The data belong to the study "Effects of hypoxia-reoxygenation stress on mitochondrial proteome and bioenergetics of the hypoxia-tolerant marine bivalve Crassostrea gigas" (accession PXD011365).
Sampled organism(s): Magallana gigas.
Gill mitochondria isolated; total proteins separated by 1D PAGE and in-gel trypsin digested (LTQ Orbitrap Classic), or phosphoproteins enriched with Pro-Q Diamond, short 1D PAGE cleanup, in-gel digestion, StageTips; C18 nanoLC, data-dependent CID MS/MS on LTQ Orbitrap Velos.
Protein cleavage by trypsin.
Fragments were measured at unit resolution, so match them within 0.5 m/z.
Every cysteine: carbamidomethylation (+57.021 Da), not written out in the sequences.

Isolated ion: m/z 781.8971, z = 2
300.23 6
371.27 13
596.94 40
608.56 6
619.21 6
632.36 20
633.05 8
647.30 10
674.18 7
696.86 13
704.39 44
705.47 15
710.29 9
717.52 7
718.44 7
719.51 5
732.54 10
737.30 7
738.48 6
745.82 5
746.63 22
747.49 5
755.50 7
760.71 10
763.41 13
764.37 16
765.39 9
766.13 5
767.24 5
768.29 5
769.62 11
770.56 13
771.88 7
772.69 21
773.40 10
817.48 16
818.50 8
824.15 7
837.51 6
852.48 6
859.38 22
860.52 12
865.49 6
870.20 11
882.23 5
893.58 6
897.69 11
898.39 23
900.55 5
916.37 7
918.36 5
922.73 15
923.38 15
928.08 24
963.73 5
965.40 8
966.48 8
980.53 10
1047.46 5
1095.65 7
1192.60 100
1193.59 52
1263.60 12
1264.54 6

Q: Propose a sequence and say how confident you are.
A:
#1 VAEAPDYLGMDIIR, probability 0.99

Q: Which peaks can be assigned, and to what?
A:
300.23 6 b_3
371.27 13 b_4
596.94 40 y_10++
608.56 6 unassigned
619.21 6 unassigned
632.36 20 y_11++
633.05 8 unassigned
647.30 10 y_5
674.18 7 unassigned
696.86 13 y_12++
704.39 44 y_6
705.47 15 y_6 isotope
710.29 9 unassigned
717.52 7 unassigned
718.44 7 unassigned
719.51 5 unassigned
732.54 10 y_13++
737.30 7 unassigned
738.48 6 unassigned
745.82 5 unassigned
746.63 22 unassigned
747.49 5 unassigned
755.50 7 unassigned
760.71 10 unassigned
763.41 13 unassigned
764.37 16 unassigned
765.39 9 unassigned
766.13 5 unassigned
767.24 5 unassigned
768.29 5 unassigned
769.62 11 unassigned
770.56 13 unassigned
771.88 7 unassigned
772.69 21 unassigned
773.40 10 unassigned
817.48 16 y_7
818.50 8 y_7 isotope
824.15 7 unassigned
837.51 6 unassigned
852.48 6 unassigned
859.38 22 b_8
860.52 12 b_8 isotope
865.49 6 unassigned
870.20 11 unassigned
882.23 5 unassigned
893.58 6 unassigned
897.69 11 unassigned
898.39 23 b_9-H2O
900.55 5 unassigned
916.37 7 b_9
918.36 5 unassigned
922.73 15 unassigned
923.38 15 unassigned
928.08 24 unassigned
963.73 5 unassigned
965.40 8 unassigned
966.48 8 unassigned
980.53 10 y_8
1047.46 5 b_10
1095.65 7 y_9
1192.60 100 y_10
1193.59 52 y_10 isotope
1263.60 12 y_11
1264.54 6 y_11 isotope